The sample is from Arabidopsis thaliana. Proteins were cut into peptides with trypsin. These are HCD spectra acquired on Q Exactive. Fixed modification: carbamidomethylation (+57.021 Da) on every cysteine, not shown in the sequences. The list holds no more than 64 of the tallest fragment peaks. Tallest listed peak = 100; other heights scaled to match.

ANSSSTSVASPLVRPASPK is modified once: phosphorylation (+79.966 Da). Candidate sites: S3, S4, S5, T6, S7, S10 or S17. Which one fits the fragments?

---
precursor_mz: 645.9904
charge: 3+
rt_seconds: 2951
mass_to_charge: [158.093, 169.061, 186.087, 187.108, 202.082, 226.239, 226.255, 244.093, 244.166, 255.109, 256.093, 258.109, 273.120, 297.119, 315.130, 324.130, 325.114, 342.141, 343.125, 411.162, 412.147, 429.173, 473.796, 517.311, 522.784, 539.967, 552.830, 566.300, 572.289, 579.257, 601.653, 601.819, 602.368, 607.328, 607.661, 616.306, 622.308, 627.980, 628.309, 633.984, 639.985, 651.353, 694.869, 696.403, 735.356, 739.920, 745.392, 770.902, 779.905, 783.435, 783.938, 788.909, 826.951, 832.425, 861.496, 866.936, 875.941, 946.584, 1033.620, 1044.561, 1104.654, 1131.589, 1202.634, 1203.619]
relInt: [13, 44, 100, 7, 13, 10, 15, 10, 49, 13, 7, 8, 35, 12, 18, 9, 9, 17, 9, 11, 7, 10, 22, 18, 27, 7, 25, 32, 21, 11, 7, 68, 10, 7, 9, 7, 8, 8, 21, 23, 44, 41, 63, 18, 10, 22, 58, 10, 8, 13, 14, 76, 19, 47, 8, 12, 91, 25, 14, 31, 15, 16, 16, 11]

Take y3 at 411.162, y9^2+ at 522.784 and y9 at 1044.561: this evidence fits S17 and not S10. ion(s): y10^2+ at 566.300, y11^2+ at 601.819 and y12^2+ at 651.353 | fits: S17 | does not fit: S7. A fit to y11^2+ at 601.819, y12^2+ at 651.353 and y13^2+ at 694.869 is obtained with S17 and not with T6. It is on S17, making the peptide ANSSSTSVASPLVRPAS(ph)PK.

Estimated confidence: 99%
Assignments:
244.17: y2
411.16: y3
579.26: y5
735.36: y6
1044.56: y9
522.78: y9^2+
1131.59: y10
566.30: y10^2+
1202.63: y11
601.82: y11^2+
651.35: y12^2+
694.87: y13^2+
745.39: y14^2+
788.91: y15^2+
832.43: y16^2+
875.94: y17^2+
622.31: y18^3+
186.09: b2
273.12: b3
946.58: y9-H3PO4
473.80: y9-H3PO4^2+
1033.62: y10-H3PO4
517.31: y10-H3PO4^2+
1104.65: y11-H3PO4
552.83: y11-H3PO4^2+
602.37: y12-H3PO4^2+
696.40: y14-H3PO4^2+
739.92: y15-H3PO4^2+
779.91: y15-H2O^2+
783.44: y16-H3PO4^2+
826.95: y17-H3PO4^2+
866.94: y17-H2O^2+
169.06: b2-NH3
255.11: b3-H2O
256.09: b3-NH3
342.14: b4-H2O
343.13: b4-NH3
429.17: b5-H2O
158.09: a2
639.99: precursor-H2O^3+
187.11: SV internal
202.08: NS internal
783.94: y16-H3PO4^2+ M+1